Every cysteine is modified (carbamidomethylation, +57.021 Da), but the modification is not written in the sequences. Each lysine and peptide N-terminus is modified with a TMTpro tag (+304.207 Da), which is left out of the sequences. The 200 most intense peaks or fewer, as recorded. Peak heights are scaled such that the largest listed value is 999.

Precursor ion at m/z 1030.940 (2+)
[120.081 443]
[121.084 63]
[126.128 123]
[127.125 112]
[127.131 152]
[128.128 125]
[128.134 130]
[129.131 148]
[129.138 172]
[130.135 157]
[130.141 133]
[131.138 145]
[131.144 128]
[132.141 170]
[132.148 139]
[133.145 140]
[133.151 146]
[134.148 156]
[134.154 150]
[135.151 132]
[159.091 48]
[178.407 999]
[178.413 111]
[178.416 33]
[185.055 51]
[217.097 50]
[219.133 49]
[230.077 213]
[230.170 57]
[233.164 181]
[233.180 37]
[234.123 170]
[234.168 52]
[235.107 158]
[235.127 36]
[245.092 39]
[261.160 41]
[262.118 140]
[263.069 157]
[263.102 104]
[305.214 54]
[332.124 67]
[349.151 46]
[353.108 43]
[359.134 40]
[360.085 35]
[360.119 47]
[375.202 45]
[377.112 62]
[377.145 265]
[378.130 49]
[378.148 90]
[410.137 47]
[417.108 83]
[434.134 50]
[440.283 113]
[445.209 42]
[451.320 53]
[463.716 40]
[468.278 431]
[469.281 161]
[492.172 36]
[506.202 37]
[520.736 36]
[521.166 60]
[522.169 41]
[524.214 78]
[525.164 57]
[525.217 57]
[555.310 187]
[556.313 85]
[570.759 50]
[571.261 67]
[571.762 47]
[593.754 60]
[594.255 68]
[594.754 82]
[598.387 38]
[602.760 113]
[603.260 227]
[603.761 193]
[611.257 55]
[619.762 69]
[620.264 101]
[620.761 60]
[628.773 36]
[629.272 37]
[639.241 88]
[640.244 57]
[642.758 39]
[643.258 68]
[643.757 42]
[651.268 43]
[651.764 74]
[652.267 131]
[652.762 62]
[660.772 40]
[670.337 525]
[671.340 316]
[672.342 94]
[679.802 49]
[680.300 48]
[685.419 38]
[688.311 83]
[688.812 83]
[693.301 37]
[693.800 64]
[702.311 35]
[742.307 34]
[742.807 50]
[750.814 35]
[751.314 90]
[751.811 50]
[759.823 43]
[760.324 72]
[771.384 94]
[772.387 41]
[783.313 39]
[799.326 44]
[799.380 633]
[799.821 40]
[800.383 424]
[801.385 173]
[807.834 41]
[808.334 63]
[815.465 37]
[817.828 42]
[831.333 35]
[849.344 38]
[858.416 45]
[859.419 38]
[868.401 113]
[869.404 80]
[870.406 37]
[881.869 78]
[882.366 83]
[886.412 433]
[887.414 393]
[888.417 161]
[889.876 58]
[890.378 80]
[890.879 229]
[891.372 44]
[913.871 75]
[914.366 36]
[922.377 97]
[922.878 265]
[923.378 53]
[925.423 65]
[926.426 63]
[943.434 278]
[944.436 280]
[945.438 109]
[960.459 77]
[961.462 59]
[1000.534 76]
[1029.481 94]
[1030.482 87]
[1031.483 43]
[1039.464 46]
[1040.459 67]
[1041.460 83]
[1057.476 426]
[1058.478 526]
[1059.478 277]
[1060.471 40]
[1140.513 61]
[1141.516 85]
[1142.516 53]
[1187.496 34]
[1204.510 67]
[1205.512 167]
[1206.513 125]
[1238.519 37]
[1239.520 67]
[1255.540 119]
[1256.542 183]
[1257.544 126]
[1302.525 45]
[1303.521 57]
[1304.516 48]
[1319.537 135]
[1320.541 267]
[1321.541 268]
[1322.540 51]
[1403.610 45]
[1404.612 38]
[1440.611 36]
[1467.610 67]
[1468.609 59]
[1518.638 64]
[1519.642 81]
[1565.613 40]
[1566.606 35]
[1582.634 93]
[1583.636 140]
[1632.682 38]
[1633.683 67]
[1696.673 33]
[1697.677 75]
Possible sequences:
- YSDESGNM(ox)DFDNFIS: secure, 99%
Formula: C82[13C]7H126N18[15N]2O34S
Monoisotopic mass: 2059.8642 Da
Matched intensity: 55%
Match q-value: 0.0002
Taxon: Homo sapiens
Precursor neutral mass: 2059.865 Da
Termini: one end was not made by the enzyme
Stretches of unproven order: F10-F13, I14-S15
What each peak is: 120.081 [F immonium], 121.084 [F immonium M+1], 126.128 [reporter], 127.125 [reporter], 127.131 [reporter], 128.128 [reporter], 128.134 [reporter], 129.131 [reporter], 129.138 [reporter], 130.135 [reporter], 130.141 [reporter], 131.138 [reporter], 131.144 [reporter], 132.141 [reporter], 132.148 [reporter], 133.145 [reporter], 133.151 [reporter], 134.148 [reporter], 134.154 [reporter], 135.151 [reporter], 219.133 [y2], 305.214 [whole tag], 375.202 [NFI internal], 377.112 [NM(ox)D internal], 377.145 [FDN internal], 378.130 [DFD internal], 378.148 [FDN internal M+1], 410.137 [M(ox)DF internal], 434.134 [GNM(ox)D internal], 440.283 [a1], 468.278 [b1], 469.281 [b1 M+1], 492.172 [DFDN internal], 524.214 [FDNF internal], 525.164 [M(ox)DFD internal], 525.217 [FDNF internal M+1], 555.310 [b2], 556.313 [b2 M+1], 670.337 [b3], 671.340 [b3 M+1], 672.342 [b3 M+2], 771.384 [a4], 772.387 [a4 M+1], 799.380 [b4], 800.383 [b4 M+1], 801.385 [b4 M+2], 858.416 [a5], 859.419 [a5 M+1], 868.401 [b5-H2O], 869.404 [b5-H2O M+1], 870.406 [b5-H2O M+2], 886.412 [b5], 887.414 [b5 M+1], 888.417 [b5 M+2], 925.423 [b6-H2O], 926.426 [b6-H2O M+1], 943.434 [b6], 944.436 [b6 M+1], 945.438 [b6 M+2], 1029.481 [a7], 1030.482 [a7 M+1], 1031.483 [a7 M+2], 1039.464 [b7-H2O], 1040.459 [b7-NH3], 1041.460 [b7-NH3 M+1], 1057.476 [b7], 1058.478 [b7 M+1], 1059.478 [b7 M+2], 1140.513 [b8-CH4SO], 1141.516 [b8-CH4SO M+1], 1142.516 [b8-CH4SO M+2], 1187.496 [b8-NH3], 1204.510 [b8], 1255.540 [b9-CH4SO], 1256.542 [b9-CH4SO M+1], 1257.544 [b9-CH4SO M+2], 1319.537 [b9]

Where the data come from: Taxonomy: Homo sapiens. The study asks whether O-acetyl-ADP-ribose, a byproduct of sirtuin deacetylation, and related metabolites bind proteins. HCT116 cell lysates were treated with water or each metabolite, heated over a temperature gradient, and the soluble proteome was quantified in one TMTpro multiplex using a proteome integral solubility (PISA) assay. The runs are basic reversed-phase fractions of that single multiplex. Sample details: strain: HCT116; material: cell lysate; extract: soluble fraction after 48-58 °C heat gradient; multiplexed treatments: water control, O-acetyl-ADP-ribose, ADP-ribose, nicotinamide, NAD, AMP (1 mM each). Peptides were produced with trypsin as the protease. Instrument and fragmentation method: Orbitrap Fusion Lumos, HCD.